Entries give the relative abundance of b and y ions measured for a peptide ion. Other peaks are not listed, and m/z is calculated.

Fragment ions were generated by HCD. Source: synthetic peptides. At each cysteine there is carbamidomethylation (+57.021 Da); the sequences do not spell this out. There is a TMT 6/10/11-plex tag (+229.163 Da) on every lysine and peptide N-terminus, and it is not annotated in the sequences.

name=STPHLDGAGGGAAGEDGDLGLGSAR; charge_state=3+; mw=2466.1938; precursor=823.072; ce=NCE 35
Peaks
175.119 <16> = y1+
246.156 <4> = y2+
317.202 <8> = b1+
326.684 <100> = b4++
333.188 <4> = y3+
383.226 <17> = b5++
390.210 <12> = y4+
418.250 <81> = b2+
440.740 <62> = b6++
469.251 <74> = b7++
503.294 <6> = y5+
504.769 <26> = b8++
515.303 <8> = b3+
533.280 <22> = b9++
560.315 <22> = y6+
561.791 <25> = b10++
590.301 <49> = b11++
625.820 <17> = b12++
652.362 <52> = b4+
661.339 <4> = b13++
673.399 <77> = y7+
689.849 <2> = b14++
754.371 <2> = b15++
765.446 <8> = b5+
788.426 <6> = y8+
811.884 <1> = b16++
845.448 <56> = y9+
880.473 <11> = b6+
897.908 <2> = b18++
937.494 <4> = b7+
960.474 <23> = y10+
1008.531 <4> = b8+
1065.553 <2> = b9+
1089.517 <8> = y11+
1122.574 <2> = b10+
1146.539 <38> = y12+
1179.596 <2> = b11+
1217.576 <25> = y13+
1250.633 <2> = b12+
1288.613 <8> = y14+
1345.634 <9> = y15+
1402.656 <8> = y16+
1459.677 <17> = y17+
1530.714 <3> = y18+
1587.736 <9> = y19+
1702.763 <5> = y20+

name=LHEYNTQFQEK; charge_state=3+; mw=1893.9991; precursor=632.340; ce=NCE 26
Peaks
305.182 <8> = b3++
317.192 <7> = y3++
343.254 <3> = b1+
376.276 <47> = y1+
386.713 <11> = b4++
390.726 <17> = y4++
443.735 <46> = b5++
454.756 <5> = y5++
494.258 <48> = b6++
505.318 <74> = y2+
558.288 <93> = b7++
562.301 <2> = y7++
609.356 <18> = b3+
633.377 <90> = y3+
695.851 <21> = b9++
760.373 <11> = b10++
772.419 <20> = b4+
780.445 <100> = y4+
886.462 <23> = b5+
908.504 <16> = y5+
987.510 <16> = b6+
1009.552 <8> = y6+
1115.568 <18> = b7+
1123.594 <3> = y7+
1262.637 <6> = b8+

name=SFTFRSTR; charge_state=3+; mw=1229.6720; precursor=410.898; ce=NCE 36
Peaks
175.119 <82> = y1+
182.103 <1> = y3++
260.154 <9> = y4++
276.167 <15> = y2+
317.202 <68> = b1+
333.688 <15> = y5++
363.199 <73> = y3+
384.212 <8> = y6++
434.748 <15> = b5++
457.746 <16> = y7++
464.271 <100> = b2+
478.264 <5> = b6++
519.300 <3> = y4+
528.787 <19> = b7++
565.318 <65> = b3+
712.387 <10> = b4+
767.416 <2> = y6+

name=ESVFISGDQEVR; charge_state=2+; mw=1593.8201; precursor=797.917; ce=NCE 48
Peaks
175.119 <100> = y1+
274.187 <84> = y2+
352.172 <2> = y6++
359.213 <79> = b1+
403.230 <6> = y3+
446.245 <95> = b2+
531.289 <44> = y4+
545.313 <73> = b3+
692.382 <61> = b4+
703.337 <2> = y6+
790.369 <5> = y7+
805.466 <8> = b5+
892.498 <3> = b6+
903.453 <3> = y8+
949.519 <1> = b7+
1050.521 <2> = y9+
1064.546 <4> = b8+
1236.622 <3> = y11+

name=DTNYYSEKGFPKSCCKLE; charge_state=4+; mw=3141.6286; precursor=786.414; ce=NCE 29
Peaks
148.060 <6> = y1+
345.197 <66> = b1+
446.245 <12> = b2+
560.288 <31> = b3+
618.402 <11> = y3+
681.056 <55> = y11+++
706.721 <24> = b12+++
723.351 <34> = b4+
724.070 <13> = y12+++
730.377 <45> = b8++
735.731 <18> = b13+++
740.407 <100> = y8++
753.081 <26> = y13+++
758.888 <36> = b9++
778.433 <16> = y4+
789.075 <13> = b14+++
807.436 <16> = y14+++
813.941 <18> = y9++
832.422 <57> = b10++
842.452 <46> = y10++
861.790 <12> = y15+++
886.414 <19> = b5+
899.804 <17> = y16+++
933.487 <39> = y17+++
973.446 <13> = b6+
1021.081 <7> = y11++
1025.496 <22> = y6+
1102.489 <16> = b7+
1129.118 <8> = y13++
1479.806 <12> = y8+

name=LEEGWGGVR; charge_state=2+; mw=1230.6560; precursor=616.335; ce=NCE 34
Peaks
175.119 <100> = y1+
274.187 <3> = y2+
331.209 <5> = y3+
343.254 <54> = b1+
388.230 <10> = y4+
472.297 <50> = b2+
574.310 <7> = y5+
601.339 <55> = b3+
631.331 <76> = y6+
658.361 <42> = b4+
760.374 <42> = y7+
844.440 <27> = b5+
889.416 <53> = y8+
901.462 <28> = b6+
958.483 <73> = b7+
1057.552 <38> = b8+

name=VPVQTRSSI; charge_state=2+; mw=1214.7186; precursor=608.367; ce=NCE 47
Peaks
132.102 <7> = y1+
219.134 <7> = y2+
329.239 <100> = b1+
426.291 <9> = b2+
455.787 <6> = b6++
462.267 <6> = y4+
525.360 <37> = b3+
542.819 <3> = b8++
563.315 <9> = y5+
653.418 <16> = b4+
691.373 <9> = y6+
754.466 <5> = b5+
790.442 <9> = y7+
887.495 <67> = y8+

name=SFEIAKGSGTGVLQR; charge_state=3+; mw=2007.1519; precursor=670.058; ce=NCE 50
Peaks
175.119 <63> = y1+
303.178 <10> = y2+
317.202 <50> = b1+
416.262 <7> = y3+
464.271 <31> = b2+
515.330 <4> = y4+
567.850 <8> = b6++
572.352 <9> = y5+
593.313 <100> = b3+
596.361 <3> = b7++
616.370 <1> = y10++
639.877 <4> = b8++
668.387 <7> = b9++
673.399 <4> = y6+
706.397 <30> = b4+
708.430 <1> = y12++
718.911 <5> = b10++
730.421 <7> = y7+
747.422 <9> = b11++
777.434 <19> = b5+
817.453 <6> = y8+
874.474 <15> = y9+
1231.732 <2> = y10+
1302.769 <2> = y11+

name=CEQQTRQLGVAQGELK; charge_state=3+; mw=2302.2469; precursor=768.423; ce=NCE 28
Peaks
376.276 <98> = y1+
390.201 <26> = b1+
402.245 <19> = y5++
489.360 <77> = y2+
516.758 <44> = b6++
519.243 <40> = b2+
580.788 <19> = b7++
618.402 <23> = y3+
637.330 <23> = b8++
665.840 <33> = b9++
675.424 <91> = y4+
715.375 <98> = b10++
750.893 <79> = b11++
775.361 <28> = b4+
803.482 <53> = y5+
814.922 <100> = b12++
874.520 <42> = y6+
893.013 <67> = y14++
907.954 <74> = b14++
957.534 <23> = y15++
964.497 <28> = b15++

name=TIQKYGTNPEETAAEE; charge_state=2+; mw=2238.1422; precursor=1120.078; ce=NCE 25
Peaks
148.060 <1> = y1+
277.103 <2> = y2+
331.218 <8> = b1+
348.140 <3> = y3+
419.177 <1> = y4+
444.302 <12> = b2+
520.225 <7> = y5+
572.361 <8> = b3+
649.268 <4> = y6+
682.901 <23> = b8++
731.427 <2> = b9++
795.948 <27> = b10++
860.470 <59> = b11++
875.363 <34> = y8+
910.993 <56> = b12++
929.618 <11> = b4+
946.512 <89> = b13++
982.030 <98> = b14++
989.406 <4> = y9+
1046.552 <100> = b15++
1092.682 <13> = b5+
1147.475 <2> = y11+
1149.703 <3> = b6+
1250.751 <7> = b7+
1364.794 <16> = b8+